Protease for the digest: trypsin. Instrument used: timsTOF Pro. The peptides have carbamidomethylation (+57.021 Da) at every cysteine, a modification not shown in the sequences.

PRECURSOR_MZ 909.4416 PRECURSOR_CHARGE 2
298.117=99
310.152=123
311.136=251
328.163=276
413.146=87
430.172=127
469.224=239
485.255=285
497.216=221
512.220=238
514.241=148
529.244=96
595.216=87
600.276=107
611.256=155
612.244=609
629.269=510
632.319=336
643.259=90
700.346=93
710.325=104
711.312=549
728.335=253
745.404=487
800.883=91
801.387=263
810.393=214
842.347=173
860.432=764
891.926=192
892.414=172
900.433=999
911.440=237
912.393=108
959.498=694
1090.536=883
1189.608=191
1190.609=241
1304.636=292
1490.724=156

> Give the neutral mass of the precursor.
Neutral mass: 1816.869 Da; formula: (m/z − 1.00728) × 2.

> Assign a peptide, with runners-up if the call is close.
QAQWDVMVDLFFYR
Confidence in the match: 99%
Also possible: nothing close

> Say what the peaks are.
precursor-H2O(2+) (900.43); y8 (1090.54); y6 (860.43); y7 (959.50); b5-NH3 (612.24); b6-NH3 (711.31); b5 (629.27); y5 (745.40); y4 (632.32); y10 (1304.64); y3 (485.26); b3 (328.16); b6 (728.34); b3-NH3 (311.14); y9 M+1 (1190.61); b4-NH3 (497.22); y9 (1189.61); b7-NH3 (842.35); y11 (1490.72); b5-H2O (611.26); b4 (514.24); internal QWD (430.17); b3-H2O (310.15); b6-H2O (710.33); internal QWDV (529.24); a6 (700.35); y12-H2O(2+) (800.88)

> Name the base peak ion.
m/z 900.433 represents precursor-H2O(2+), namely the whole peptide after loss of water.